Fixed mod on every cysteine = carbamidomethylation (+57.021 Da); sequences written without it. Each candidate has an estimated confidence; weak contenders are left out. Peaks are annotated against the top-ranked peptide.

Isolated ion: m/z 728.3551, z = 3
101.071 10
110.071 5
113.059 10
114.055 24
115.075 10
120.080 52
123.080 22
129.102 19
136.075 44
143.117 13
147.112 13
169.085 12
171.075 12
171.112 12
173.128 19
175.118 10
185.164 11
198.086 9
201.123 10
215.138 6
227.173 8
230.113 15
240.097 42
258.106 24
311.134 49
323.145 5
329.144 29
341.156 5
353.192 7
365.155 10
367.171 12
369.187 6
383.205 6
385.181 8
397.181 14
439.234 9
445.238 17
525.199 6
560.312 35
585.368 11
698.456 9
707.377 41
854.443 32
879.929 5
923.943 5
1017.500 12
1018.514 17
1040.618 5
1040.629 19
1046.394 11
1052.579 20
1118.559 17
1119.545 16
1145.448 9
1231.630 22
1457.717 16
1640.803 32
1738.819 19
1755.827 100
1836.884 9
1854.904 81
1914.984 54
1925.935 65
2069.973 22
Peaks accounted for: 175.118 (y1+ +R), 560.312 (y5+), 707.377 (y6+ +F), 854.443 (y7+ +F), 1017.500 (y8+ +Y), 1118.559 (y9+ +T), 1231.630 (y10+ +L), 1640.803 (y14+), 1755.827 (y15+ +D), 1854.904 (y16+ +V), 1925.935 (y17+ +A), 2069.973 (y19+ +GS), 114.055 (b1+ +[+42.0106]-A), 171.075 (b2+ +G), 258.106 (b3+ +S), 329.144 (b4+ +A), 1738.819 (y15-NH3+), 1836.884 (y16-H2O+), 240.097 (b3-H2O+), 311.134 (b4-H2O+), 230.113 (a3+), 143.117 (AV-CO internal), 171.112 (AV internal), 215.138 (LT internal), 323.145 (ANH internal), 110.071 (H immonium), 120.080 (F immonium), 136.075 (Y immonium)
Interpretation: [+42.0106]-AGSAVDSANHLTYFFGNITR, 99%
Modified residues: acetylation on the N-terminus
Elemental formula: C97H143N27O31
Precursor mass error: -0.4 ppm
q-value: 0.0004
Source protein: Tyrosine-protein kinase SYK (Syk, P48025)
Neutral mass: 2182.043 Da
Stretches of unproven order: S7-H10, G16-T19

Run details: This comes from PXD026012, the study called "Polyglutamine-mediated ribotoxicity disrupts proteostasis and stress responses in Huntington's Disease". Species listed for the study: Homo sapiens and Mus musculus. Conditions of this sample: method: HCD, Orbitrap MS/MS peak list (MaxQuant). Proteins were digested with trypsin. These are deconvoluted peaks, so an ion of higher charge, the precursor included, can appear at its 1+ m/z.